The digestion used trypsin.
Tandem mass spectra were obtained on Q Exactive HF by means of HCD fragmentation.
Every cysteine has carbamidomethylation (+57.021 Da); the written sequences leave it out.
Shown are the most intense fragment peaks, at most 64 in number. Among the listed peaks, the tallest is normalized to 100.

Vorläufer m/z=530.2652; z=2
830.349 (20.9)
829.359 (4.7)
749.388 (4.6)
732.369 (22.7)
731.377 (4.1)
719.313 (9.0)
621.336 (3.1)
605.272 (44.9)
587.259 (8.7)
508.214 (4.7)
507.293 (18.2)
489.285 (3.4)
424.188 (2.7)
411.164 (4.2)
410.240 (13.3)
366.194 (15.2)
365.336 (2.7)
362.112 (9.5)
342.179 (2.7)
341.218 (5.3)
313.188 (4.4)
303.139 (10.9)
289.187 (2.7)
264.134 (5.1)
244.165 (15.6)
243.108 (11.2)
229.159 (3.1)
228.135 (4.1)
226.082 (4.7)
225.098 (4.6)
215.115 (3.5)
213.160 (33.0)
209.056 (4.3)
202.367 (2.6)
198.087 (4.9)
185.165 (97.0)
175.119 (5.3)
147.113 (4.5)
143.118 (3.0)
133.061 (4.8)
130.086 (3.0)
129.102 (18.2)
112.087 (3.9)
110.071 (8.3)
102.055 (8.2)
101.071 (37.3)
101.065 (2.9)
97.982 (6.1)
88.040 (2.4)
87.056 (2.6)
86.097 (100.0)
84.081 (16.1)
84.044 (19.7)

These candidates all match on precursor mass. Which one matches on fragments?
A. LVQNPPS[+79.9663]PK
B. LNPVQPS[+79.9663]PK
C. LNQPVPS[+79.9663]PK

Select A (LVQNPPS[+79.9663]PK). Matched b and y ions: 10 for A, 5 for B and 5 for C.

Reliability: 0.99
Annotated peaks: 84.044 = Imm-Q-NH3 | 84.081 = Imm-K-NH3 | 86.097 = Imm-L/I | 87.056 = Imm-N | 101.071 = Imm-Q | 129.102 = y1-H2O | 130.086 = y1-NH3 | 147.113 = y1 | 185.165 = a2 | 213.160 = b2 | 215.115 = internal QN-CO | 228.135 = internal VQ | 243.108 = internal QN | 244.165 = y2 | 303.139 = y5++ | 313.188 = y3-H3PO4 | 341.218 = b3 | 342.179 = internal VQN | 362.112 = internal PPS[+79.9663] | 410.240 = y4-H3PO4 | 411.164 = y3 | 424.188 = y7++ | 507.293 = y5-H3PO4 | 508.214 = y4 | 587.259 = y5-H2O | 605.272 = y5 | 621.336 = y6-H3PO4 | 719.313 = y6 | 749.388 = y7-H3PO4 | 829.359 = y7-H2O | 830.349 = y7-NH3